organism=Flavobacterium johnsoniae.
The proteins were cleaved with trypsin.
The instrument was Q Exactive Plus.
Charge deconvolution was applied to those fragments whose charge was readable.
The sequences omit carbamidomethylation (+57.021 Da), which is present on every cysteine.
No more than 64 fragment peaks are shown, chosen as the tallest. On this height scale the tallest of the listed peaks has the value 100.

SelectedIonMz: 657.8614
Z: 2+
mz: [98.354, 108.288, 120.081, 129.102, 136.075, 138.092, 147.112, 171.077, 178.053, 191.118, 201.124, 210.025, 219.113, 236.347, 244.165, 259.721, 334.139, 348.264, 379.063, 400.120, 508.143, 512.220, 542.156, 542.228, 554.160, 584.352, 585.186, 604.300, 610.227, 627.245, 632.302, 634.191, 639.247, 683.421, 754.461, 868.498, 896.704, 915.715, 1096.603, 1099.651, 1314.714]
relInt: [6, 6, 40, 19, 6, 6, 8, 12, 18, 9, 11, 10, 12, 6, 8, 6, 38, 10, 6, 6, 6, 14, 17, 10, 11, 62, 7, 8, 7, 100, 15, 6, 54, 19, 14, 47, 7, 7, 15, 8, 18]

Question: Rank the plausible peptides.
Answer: FADLNAVPRPSK (prob. 99%)

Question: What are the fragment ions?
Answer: 584.352: y5; 868.498: y8; 120.081: immonium F; 334.139: b3; 683.421: y6; 129.102: y1-H2O; 1314.714: precursor; 1096.603: y10; 632.302: b6; 754.461: y7; 219.113: b2; 191.118: a2; 147.112: y1

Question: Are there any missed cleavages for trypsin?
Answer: Missed cleavages: none.

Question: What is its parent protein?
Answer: Cytosol non-specific dipeptidase (BKM63_12965, A0A1J7BS54), residues 17 to 28 (other genes whose proteins hold it: 1).